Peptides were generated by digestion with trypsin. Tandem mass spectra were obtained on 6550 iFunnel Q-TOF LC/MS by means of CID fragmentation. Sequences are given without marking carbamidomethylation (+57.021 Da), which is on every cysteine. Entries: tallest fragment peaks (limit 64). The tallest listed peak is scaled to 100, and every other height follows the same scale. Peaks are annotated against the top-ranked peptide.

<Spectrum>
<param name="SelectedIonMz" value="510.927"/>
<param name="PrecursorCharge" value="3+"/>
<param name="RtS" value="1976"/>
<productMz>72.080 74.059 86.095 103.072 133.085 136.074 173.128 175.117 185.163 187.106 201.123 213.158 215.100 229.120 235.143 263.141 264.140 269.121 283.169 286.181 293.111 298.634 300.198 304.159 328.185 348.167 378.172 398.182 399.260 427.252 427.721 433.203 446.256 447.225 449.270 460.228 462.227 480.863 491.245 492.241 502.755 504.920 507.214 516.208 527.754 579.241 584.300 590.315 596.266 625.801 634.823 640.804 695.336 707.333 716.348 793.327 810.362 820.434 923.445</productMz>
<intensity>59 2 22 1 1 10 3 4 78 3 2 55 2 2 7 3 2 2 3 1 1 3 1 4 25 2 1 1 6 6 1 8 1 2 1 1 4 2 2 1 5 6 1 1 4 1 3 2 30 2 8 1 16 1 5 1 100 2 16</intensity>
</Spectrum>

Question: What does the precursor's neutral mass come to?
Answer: 1529.759 Da, the result of (m/z minus 1.00728) times 3.

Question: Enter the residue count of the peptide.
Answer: Length: 13 residues.

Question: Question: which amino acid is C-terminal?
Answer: That is arginine (R).

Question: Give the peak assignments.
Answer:
ion	m/z
V immonium	72.080
L/I immonium	86.095
Y immonium	136.074
y1	175.117
a2	235.143
b2	263.141
y7++	427.721
y8++	492.241
parent-H2O+++	504.920
y9++	527.754
y10++	584.300
y11++	634.823
y12-H2O++	707.333
y12++	716.348

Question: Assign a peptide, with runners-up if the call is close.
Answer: VYTLAEVSQHNNR (confident, 99%)
Likely interfering peptide: VLDVYEER, 2+, precursor 511.76. Ions: b2 213.158, y3 433.203, y4 596.266, y5 695.336, y6 810.362, y7 923.445